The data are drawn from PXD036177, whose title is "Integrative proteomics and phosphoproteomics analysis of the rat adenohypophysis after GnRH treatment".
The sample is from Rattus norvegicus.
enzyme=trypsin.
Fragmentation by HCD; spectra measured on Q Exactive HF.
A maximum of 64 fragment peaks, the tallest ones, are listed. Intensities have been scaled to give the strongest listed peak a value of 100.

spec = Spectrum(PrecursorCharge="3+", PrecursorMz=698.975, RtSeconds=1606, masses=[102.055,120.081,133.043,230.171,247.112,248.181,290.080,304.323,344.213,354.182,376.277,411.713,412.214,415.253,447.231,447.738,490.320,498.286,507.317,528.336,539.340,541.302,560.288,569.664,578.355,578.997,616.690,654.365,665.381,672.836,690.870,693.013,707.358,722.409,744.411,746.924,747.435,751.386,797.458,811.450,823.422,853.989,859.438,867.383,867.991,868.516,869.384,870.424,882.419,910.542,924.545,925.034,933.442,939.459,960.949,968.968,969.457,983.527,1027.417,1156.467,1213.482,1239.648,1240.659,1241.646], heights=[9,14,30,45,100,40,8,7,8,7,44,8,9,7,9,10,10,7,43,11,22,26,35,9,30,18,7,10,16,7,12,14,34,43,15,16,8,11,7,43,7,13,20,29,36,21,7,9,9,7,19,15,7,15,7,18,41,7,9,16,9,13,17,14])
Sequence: [TMT6plex]-SQDFC[Carbamidomethyl]C[Carbamidomethyl]EGC[Carbamidomethyl]GSAMK[TMT6plex] 99%
PTMs: a TMT 6/10/11-plex tag on the N-terminus, carbamidomethylation on C5, carbamidomethylation on C6, carbamidomethylation on C9 and a TMT 6/10/11-plex tag on K14 | Chemical formula: C78[13C]8H137N21[15N]2O29S4 | Bond coverage: 11 of 13 | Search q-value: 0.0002 | Source protein: Ubiquitin-conjugating enzyme E2, J1 (Ube2j1, A0A8I6A9S4) | Location: 144-157 | Precursor neutral mass: 2093.903 Da | Order not fixed by the main ion series: S1-D3
Peaks accounted for:
376.277	y1
507.317	y2
578.355	y3
665.381	y4
722.409	y5
939.459	y7
560.288	b3
707.358	b4
867.383	b5
1027.417	b6
1156.467	b7
1213.482	b8
102.055	E immonium
120.081	F immonium
133.043	C(cam) immonium
230.171	intact tag
Likely interfering peptide: [TMT6plex]-NAITDDYK[TMT6plex] (2+, m/z 699.39): b2 415.253, b3 528.336, y2 539.340, y3 654.365, b5 744.411, b6 859.438, y6 983.527